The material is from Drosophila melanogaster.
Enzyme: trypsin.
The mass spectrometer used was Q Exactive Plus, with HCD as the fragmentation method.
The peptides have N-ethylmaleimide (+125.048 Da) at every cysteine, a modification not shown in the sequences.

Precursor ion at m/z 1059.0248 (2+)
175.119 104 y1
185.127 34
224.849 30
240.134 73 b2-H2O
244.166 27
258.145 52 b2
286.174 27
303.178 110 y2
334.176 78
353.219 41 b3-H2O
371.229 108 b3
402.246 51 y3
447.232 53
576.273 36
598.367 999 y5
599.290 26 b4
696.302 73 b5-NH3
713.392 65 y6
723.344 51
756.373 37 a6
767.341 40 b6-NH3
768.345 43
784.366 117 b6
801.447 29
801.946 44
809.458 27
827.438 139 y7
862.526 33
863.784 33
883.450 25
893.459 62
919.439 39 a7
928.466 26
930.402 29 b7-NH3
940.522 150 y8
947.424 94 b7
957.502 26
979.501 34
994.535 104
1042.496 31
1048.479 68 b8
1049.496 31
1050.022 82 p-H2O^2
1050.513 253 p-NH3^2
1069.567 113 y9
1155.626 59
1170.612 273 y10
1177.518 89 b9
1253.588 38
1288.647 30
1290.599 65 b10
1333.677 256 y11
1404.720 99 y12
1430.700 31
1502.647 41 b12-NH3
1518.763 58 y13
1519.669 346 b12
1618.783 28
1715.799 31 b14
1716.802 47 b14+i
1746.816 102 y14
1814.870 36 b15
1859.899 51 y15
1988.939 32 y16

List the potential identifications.
* KEICNAYTELNDPVVQR: confident